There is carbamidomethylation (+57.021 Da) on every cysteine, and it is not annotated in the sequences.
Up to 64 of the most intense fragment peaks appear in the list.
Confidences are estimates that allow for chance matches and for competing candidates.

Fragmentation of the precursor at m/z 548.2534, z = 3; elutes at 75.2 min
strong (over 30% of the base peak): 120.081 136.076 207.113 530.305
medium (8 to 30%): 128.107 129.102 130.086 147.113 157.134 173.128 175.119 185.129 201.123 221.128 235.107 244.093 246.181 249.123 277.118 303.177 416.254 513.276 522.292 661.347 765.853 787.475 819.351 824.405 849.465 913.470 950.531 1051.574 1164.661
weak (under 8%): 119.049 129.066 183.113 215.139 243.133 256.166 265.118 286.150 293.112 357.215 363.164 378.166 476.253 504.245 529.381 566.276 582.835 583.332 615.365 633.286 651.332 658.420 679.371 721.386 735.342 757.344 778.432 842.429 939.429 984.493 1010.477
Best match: AGDFLEAN[Deamidated]YMNLQR
How sure: 99%
Other possibilities: none
Modifications: deamidation on N8
Elemental formula: C71H107N19O24S
Calculated monoisotopic mass: 1641.7457 Da
Precursor mass error: -4.5 ppm
Explained intensity: 44%
Cleavages seen: 10 of 13
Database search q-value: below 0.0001
Protein: Complement C3 (C3, P01024)
Residues: 1172-1185
Neutral mass: 1641.738 Da
Order not fixed by the main ion series: A1-G2, F4-L5, N11-L12
Peaks accounted for: Imm-F 120.081, b2 129.066, Imm-Y 136.076, y1 175.119, internal-LE-CO 215.139, internal-LE 243.133, b3 244.093, y2-NH3 286.150, y2 303.177, a5 476.253, b5 504.245, y4-NH3 513.276, y4 530.305, b6 633.286, y5 661.347, b8 819.351, y6 824.405, y7 939.429, y8 1010.477

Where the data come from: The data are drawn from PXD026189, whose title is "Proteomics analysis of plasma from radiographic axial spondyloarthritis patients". The sample derives from Homo sapiens. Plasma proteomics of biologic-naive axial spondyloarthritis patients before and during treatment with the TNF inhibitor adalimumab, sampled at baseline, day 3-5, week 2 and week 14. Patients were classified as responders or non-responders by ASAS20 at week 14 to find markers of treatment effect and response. Digestion protease: trypsin. Acquired on Q Exactive HF.